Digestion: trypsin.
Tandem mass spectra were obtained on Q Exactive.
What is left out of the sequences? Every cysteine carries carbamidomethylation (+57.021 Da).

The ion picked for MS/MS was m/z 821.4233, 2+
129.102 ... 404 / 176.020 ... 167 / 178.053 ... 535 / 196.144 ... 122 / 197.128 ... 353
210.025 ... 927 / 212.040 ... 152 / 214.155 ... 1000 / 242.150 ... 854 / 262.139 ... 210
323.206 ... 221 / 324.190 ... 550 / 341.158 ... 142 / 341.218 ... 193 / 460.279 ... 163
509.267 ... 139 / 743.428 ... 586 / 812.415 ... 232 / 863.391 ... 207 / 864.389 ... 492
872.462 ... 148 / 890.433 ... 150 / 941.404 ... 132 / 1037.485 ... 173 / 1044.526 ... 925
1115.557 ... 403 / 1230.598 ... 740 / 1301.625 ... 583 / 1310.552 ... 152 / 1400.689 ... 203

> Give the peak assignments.
y2 262.139, y4 460.279, y7 743.428, y8 872.462, y10 1044.526, y11 1115.557, y12 1230.598, y13 1301.625, y14 1400.689, b2 242.150, b3 341.218, y1-H2O 129.102, b3-H2O 323.206, b3-NH3 324.190, b5-H2O 509.267, a2 214.155, precursor-H2O^2 812.415

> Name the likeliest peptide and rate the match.
QIVAN[Deamidated]AGDEPSVVVDK 99%

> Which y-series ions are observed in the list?
y2, y4, y7, y8, y10, y11, y12, y13 and y14.

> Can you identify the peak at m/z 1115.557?
What appears at m/z 1115.557 is y11, namely the last 11 residues (AGDEPSVVVDK), charge 1+.

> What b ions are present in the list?
b2 and b3.

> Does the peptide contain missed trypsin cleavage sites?
There are none.